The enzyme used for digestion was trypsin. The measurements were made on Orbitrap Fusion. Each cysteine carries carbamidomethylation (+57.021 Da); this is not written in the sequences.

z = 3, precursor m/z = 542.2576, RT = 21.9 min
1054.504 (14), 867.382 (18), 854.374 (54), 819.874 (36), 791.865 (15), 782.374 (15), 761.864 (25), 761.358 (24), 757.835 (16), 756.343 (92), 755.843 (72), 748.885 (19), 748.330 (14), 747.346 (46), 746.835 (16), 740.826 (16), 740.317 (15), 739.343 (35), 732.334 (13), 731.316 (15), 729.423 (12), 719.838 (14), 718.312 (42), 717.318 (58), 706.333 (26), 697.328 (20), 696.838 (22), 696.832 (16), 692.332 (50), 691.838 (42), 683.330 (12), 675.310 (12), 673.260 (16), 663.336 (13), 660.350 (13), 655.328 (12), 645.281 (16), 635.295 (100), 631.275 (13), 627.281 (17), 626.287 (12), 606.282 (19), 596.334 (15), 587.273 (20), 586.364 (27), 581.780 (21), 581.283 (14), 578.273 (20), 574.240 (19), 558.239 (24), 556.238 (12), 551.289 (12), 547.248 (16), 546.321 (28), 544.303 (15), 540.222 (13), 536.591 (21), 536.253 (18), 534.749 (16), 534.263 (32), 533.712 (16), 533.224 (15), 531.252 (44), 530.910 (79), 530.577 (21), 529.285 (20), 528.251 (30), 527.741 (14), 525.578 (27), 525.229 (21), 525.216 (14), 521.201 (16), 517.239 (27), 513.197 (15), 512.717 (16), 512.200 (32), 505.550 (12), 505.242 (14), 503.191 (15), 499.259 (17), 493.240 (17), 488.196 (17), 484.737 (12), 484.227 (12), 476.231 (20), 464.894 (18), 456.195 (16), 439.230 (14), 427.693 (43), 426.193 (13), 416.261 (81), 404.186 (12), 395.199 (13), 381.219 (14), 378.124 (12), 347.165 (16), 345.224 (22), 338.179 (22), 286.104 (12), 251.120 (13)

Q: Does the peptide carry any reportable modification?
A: No modifications to list.

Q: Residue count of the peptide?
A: Its length is 13 residues.

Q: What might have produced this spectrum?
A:
- NQLNTSIHYDTYR | confident

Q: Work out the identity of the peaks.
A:
m/z 338.18: y2
m/z 427.69: y6++
m/z 439.23: y3
m/z 484.23: y7++
m/z 527.74: y8++
m/z 536.25: precursor-H2O+++
m/z 536.59: precursor-NH3+++
m/z 578.27: y9++
m/z 626.29: y10-H2O++
m/z 635.30: y10++
m/z 683.33: y11-NH3++
m/z 691.84: y11++
m/z 717.32: y5
m/z 747.35: y12-NH3++
m/z 854.37: y6
m/z 1054.50: y8